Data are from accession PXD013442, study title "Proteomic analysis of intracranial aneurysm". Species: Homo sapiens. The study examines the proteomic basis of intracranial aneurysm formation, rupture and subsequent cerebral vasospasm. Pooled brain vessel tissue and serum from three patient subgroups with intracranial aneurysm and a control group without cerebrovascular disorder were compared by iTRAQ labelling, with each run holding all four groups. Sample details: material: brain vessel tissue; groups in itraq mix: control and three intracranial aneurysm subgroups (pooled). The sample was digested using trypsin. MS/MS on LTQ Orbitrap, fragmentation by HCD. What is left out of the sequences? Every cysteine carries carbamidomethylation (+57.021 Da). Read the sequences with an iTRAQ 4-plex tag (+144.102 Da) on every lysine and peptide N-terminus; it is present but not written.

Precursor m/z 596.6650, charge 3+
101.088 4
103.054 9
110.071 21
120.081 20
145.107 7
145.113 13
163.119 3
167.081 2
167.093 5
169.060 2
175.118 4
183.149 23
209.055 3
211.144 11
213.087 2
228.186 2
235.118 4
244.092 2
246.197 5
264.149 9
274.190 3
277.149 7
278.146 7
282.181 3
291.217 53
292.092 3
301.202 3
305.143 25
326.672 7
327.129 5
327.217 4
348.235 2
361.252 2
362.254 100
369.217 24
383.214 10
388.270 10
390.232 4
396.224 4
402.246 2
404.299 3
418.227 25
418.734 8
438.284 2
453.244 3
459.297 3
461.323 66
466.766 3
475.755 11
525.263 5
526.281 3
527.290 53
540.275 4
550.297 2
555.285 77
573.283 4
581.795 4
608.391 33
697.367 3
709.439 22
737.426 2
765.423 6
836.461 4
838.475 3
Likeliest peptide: CLHPLANETFVAK
Assignment confidence: secure
PTMs: only the fixed ones; Elemental formula: C75[13C]6H130N20[15N]2O21S; Calculated mass: 1786.9644 Da; Precursor error: +4.9 ppm; Intensity explained: 80%; Bond coverage: 12 of 12; Protein's organism: Homo sapiens; Order not fixed by the main ion series: none
Peak labels:
101.088 4 unassigned
103.054 9 unassigned
110.071 21 immonium H
120.081 20 immonium F
145.107 7 unassigned
145.113 13 unassigned
163.119 3 unassigned
167.081 2 unassigned
167.093 5 unassigned
169.060 2 unassigned
175.118 4 unassigned
183.149 23 int(PL-CO)
209.055 3 unassigned
211.144 11 int(PL)
213.087 2 unassigned
228.186 2 unassigned
235.118 4 int(HP)
244.092 2 int(NE)
246.197 5 unassigned
264.149 9 unassigned
274.190 3 y1-NH3+
277.149 7 a1+
278.146 7 b3++
282.181 3 int(PLA)
291.217 53 y1+
292.092 3 unassigned
301.202 3 unassigned
305.143 25 b1+
326.672 7 b4++
327.129 5 unassigned
327.217 4 unassigned
348.235 2 unassigned
361.252 2 unassigned
362.254 100 y2+
369.217 24 unassigned
383.214 10 b5++
388.270 10 unassigned
390.232 4 a2+
396.224 4 int(PLAN)
402.246 2 unassigned
404.299 3 unassigned
418.227 25 b2+
418.734 8 b6++
438.284 2 unassigned
453.244 3 unassigned
459.297 3 unassigned
461.323 66 y3+
466.766 3 unassigned
475.755 11 b7++
525.263 5 unassigned
526.281 3 unassigned
527.290 53 a3+
540.275 4 b8++
550.297 2 unassigned
555.285 77 b3+
573.283 4 unassigned
581.795 4 b9-H2O++
608.391 33 y4+
697.367 3 unassigned
709.439 22 y5+
737.426 2 a5+
765.423 6 b5+
836.461 4 b6+
838.475 3 y6+